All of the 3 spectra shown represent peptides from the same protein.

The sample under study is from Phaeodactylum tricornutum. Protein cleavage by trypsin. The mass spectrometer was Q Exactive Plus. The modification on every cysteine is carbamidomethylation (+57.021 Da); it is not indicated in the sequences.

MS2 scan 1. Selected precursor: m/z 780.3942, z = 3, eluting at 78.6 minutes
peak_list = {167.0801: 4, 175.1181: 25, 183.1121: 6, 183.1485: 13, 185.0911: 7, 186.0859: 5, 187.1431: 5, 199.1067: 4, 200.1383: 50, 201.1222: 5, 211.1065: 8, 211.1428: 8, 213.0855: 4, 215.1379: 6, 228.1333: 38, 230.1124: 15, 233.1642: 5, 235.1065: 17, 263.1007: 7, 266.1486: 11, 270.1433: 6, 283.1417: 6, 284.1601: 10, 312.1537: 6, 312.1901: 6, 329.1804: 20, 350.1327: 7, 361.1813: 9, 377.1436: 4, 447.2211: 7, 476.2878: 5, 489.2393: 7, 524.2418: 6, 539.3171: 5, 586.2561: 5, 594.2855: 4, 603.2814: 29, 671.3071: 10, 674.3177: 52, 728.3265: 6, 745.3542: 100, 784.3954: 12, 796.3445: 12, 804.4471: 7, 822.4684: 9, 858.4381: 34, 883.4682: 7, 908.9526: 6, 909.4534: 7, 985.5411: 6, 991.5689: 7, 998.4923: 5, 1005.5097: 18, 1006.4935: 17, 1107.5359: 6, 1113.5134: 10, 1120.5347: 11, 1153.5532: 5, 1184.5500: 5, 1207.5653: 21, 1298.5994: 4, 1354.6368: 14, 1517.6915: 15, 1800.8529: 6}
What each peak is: int PS-H2O (167.0801), y1 (175.1181), int PL-CO (183.1485), int PS (185.0911), int AN (186.0859), int IT-CO (187.1431), int TP (199.1067), a2 (200.1383), b2-NH3 (211.1065), int PL (211.1428), int IT (215.1379), b2 (228.1333), int FS (235.1065), int DF (263.1007), int PSV-H2O (266.1486), int PSV (284.1601), b3-NH3 (312.1537), int ITP (312.1901), b3 (329.1804), int FSD (350.1327), y3 (361.1813), int PSVY (447.2211), y4 (489.2393), b5 (539.3171), y5-NH3 (586.2561), int PSVYF (594.2855), y5 (603.2814), y6 (674.3177), y7-NH3 (728.3265), y7 (745.3542), b8 (822.4684), y8 (858.4381), y9 (1005.5097), y10 (1120.5347), y11 (1207.5653), y12 (1354.6368), y13 (1517.6915), y16 (1800.8529)
Proposed sequence: NITPLPSVYFSDFIAANQGER 99%

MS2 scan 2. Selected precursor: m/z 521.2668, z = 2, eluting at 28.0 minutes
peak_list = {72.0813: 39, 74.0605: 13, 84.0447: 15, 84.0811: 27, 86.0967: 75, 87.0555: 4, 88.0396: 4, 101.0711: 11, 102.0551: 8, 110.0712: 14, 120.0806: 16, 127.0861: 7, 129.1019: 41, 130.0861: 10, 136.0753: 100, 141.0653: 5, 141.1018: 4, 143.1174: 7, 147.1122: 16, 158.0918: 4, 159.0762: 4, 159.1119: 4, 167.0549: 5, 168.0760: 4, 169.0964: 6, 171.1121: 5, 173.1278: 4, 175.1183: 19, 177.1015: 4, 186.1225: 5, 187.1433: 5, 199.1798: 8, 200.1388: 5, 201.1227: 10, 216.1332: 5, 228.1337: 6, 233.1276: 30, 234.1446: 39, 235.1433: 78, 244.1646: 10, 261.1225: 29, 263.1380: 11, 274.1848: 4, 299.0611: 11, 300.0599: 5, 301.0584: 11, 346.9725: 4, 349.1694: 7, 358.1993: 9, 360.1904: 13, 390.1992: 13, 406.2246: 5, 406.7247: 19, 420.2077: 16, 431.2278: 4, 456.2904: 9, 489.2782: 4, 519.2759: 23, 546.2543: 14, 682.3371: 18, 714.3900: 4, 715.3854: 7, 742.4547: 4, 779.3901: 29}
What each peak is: imm V (72.0813), imm K-NH3 (84.0811), imm D (88.0396), y1-H2O (129.1019), y1-NH3 (130.0861), imm Y (136.0753), int VA-CO (143.1174), y1 (147.1122), int VA (171.1121), y2-H2O (216.1332), int PY-CO (233.1276), y2 (234.1446), a2 (235.1433), int PY (261.1225), b2 (263.1380), y3 (349.1694), b3 (360.1904), y7++ (390.1992), y4 (420.2077), int PYVA (431.2278), y5 (519.2759), int PYVAD (546.2543), y6 (682.3371), y7 (779.3901)
Proposed sequence: YVPYVADSK 99%

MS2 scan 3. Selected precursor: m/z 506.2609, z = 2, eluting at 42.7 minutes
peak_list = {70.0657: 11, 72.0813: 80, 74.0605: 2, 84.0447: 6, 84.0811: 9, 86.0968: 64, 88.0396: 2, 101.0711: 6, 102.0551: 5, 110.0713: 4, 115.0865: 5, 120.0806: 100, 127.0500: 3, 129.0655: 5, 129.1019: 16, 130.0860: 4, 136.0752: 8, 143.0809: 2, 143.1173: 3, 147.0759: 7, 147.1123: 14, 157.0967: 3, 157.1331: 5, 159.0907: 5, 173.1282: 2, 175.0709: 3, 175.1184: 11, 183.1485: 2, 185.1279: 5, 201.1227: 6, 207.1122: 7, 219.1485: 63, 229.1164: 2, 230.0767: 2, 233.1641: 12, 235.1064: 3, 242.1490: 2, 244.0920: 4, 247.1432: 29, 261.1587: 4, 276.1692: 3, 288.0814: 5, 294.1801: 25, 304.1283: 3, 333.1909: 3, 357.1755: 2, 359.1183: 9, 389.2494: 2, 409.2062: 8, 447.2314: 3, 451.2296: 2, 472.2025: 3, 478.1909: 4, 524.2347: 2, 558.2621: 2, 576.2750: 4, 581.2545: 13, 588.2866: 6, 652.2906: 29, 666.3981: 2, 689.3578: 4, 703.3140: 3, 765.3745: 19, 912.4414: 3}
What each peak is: imm V (72.0813), imm K-NH3 (84.0811), imm L/I (86.0968), imm D (88.0396), int AG-CO (101.0711), imm F (120.0806), int AG (129.0655), y1-H2O (129.1019), y1-NH3 (130.0860), y1 (147.1123), int IA-CO (157.1331), int IA (185.1279), a2 (219.1485), int FI-CO (233.1641), int IAG (242.1490), int AGD (244.0920), b2 (247.1432), int FI (261.1587), y2-H2O (276.1692), int GDD (288.0814), y2 (294.1801), int IAGD (357.1755), int AGDD (359.1183), y3 (409.2062), y4 (524.2347), y5 (581.2545), y6 (652.2906), y7 (765.3745), y8 (912.4414)
Proposed sequence: VFIAGDDFK 99%

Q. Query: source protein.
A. inositol-3-phosphate synthase (PHATRDRAFT_45120, B7FWI9).

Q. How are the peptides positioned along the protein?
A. NITPLPSVYFSDFIAANQGER (171-191), VFIAGDDFK (298-306), YVPYVADSK (386-394).

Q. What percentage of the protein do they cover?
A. The protein has 530 residues and they cover 39 of them (7%).